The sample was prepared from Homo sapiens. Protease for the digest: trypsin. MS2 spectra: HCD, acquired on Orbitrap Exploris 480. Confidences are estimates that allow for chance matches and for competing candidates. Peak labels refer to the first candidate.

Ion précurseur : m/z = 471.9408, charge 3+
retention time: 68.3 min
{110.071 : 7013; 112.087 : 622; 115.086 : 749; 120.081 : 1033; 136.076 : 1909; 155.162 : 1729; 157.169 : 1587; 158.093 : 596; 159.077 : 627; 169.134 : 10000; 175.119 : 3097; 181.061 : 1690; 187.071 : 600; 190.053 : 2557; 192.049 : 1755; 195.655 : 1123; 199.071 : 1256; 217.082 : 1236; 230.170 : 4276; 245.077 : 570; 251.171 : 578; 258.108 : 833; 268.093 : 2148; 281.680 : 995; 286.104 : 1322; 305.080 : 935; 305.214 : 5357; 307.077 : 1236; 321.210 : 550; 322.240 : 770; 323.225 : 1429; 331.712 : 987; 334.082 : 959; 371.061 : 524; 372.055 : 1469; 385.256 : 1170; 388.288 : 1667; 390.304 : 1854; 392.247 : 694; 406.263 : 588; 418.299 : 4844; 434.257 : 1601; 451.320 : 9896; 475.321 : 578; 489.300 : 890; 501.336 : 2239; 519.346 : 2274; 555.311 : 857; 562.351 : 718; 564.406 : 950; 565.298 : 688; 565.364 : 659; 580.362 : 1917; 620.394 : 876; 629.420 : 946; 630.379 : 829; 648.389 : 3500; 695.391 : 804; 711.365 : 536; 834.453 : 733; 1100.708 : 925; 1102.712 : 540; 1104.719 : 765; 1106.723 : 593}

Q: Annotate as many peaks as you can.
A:
* 281.680 = y2-18^2
* 305.214 = tag ion
* 390.304 = a1
* 418.299 = b1
* 451.320 = y1
* 501.336 = b2-18
* 519.346 = b2
* 562.351 = y2-18
* 580.362 = y2
* 620.394 = a3
* 630.379 = b3-18
* 648.389 = b3
* 695.391 = y3
* 834.453 = b5

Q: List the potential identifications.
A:
1. (+304.21)-ITEADEK(+304.21) [confident]

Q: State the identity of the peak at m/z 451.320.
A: The peak at m/z 451.320 is the ion y1, which here means the last residue (K), charge 1+.